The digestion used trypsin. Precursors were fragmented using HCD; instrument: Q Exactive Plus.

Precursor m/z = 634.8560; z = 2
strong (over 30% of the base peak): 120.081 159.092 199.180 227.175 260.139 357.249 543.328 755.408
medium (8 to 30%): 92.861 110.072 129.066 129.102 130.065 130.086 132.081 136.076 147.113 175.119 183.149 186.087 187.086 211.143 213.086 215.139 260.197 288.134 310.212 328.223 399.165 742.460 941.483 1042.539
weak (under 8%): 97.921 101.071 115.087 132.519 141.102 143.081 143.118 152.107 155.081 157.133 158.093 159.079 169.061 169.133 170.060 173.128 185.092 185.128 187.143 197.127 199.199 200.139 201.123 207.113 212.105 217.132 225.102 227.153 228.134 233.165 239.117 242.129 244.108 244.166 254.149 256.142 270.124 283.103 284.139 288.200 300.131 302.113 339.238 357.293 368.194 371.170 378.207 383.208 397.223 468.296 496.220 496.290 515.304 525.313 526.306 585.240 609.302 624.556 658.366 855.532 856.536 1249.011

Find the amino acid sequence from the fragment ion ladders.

At charge 2+, a precursor m/z of 634.8560 gives a neutral mass of 1267.697 Da.

y series from the C-terminal end, starting value H2O + H+ (19.018):
y1 147.113: +128.095 = K
y2 260.197: +113.084 = L/I
y3 357.249: +97.052 = P
y4 543.328: +186.079 = W
y6 755.408: +212.080 = possibly D + P
y7 941.483: +186.075 = W
y8 1042.539: +101.056 = T
Last y ion to whole peptide (MH+): 226.17 = tentatively L/I + L/I

Series: b; read from: N-terminus; start: a proton (1.007):
b2 227.175: +226.168 = tentatively L/I + L/I
b3 328.223: +101.048 = T

Result: <226.168>TW<212.080>WPLK, incomplete where a mass is shown. Read L as L or I.

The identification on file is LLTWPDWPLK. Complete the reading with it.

226.168 Da is LL, whose residues add up to 226.168.
212.080 Da is PD, whose residues add up to 212.080.
Total: 1267.696 Da calculated, 1267.697 Da from the precursor.

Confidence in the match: 0.99
Assignments: 199.180 -> a2; 159.092 -> W immonium; 357.249 -> y3; 755.408 -> y6; 227.175 -> b2; 543.328 -> y4; 260.139 -> internal-TW-CO; 147.113 -> y1; 129.102 -> y1-H2O; 399.165 -> internal-WPD; 288.134 -> internal-TW; 183.149 -> internal-PL-CO; 211.143 -> internal-PL; 213.086 -> internal-PD; 328.223 -> b3; 1042.539 -> y8; 310.212 -> b3-H2O; 130.086 -> y1-NH3; 260.197 -> y2; 941.483 -> y7; 215.139 -> internal-LT; 270.124 -> internal-TW-H2O; 526.306 -> y4-NH3; 496.220 -> internal-PDWP; 397.223 -> internal-WPL; 609.302 -> internal-PDWPL; 187.143 -> internal-LT-CO; 284.139 -> internal-WP; 496.290 -> b4-H2O; 339.238 -> y3-H2O; 378.207 -> y6 2+; 256.142 -> internal-WP-CO; 185.092 -> internal-PD-CO; 197.127 -> internal-LT-H2O; 302.113 -> internal-DW